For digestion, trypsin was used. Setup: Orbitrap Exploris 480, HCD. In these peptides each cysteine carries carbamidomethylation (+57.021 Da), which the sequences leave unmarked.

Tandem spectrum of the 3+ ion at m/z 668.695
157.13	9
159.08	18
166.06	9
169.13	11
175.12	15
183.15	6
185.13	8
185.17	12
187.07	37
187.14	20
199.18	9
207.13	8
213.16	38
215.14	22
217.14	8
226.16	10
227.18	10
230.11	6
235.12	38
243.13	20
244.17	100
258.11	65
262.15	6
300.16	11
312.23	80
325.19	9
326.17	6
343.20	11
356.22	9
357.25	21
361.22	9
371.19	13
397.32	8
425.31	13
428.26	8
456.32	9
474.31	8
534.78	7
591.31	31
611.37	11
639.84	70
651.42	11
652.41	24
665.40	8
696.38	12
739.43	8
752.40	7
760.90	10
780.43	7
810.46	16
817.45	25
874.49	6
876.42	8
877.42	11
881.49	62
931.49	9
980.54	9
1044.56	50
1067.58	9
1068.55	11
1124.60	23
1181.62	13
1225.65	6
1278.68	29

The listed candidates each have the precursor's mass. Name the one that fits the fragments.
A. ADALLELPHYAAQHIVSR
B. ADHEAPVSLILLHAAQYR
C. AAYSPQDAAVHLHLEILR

Chosen: A (ADALLELPHYAAQHIVSR).

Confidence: 99%
Peak labels: 157.13 -> int AL-CO; 159.08 -> a2; 175.12 -> y1; 185.13 -> int AL; 185.17 -> int IV-CO; 187.07 -> b2; 199.18 -> int LL-CO; 207.13 -> int PH-CO; 213.16 -> int IV; 215.14 -> int LE-CO; 227.18 -> int LL; 230.11 -> a3; 235.12 -> int PH; 243.13 -> int LE; 258.11 -> b3; 262.15 -> y2; 300.16 -> int DAL; 343.20 -> a4; 356.22 -> int LLE; 361.22 -> y3; 371.19 -> b4; 474.31 -> y4; 591.31 -> y10^2; 611.37 -> y5; 639.84 -> y11^2; 696.38 -> y12^2; 739.43 -> y6; 752.40 -> y13-NH3^2; 760.90 -> y13^2; 810.46 -> y7; 817.45 -> y14^2; 1044.56 -> y9; 1181.62 -> y10; 1278.68 -> y11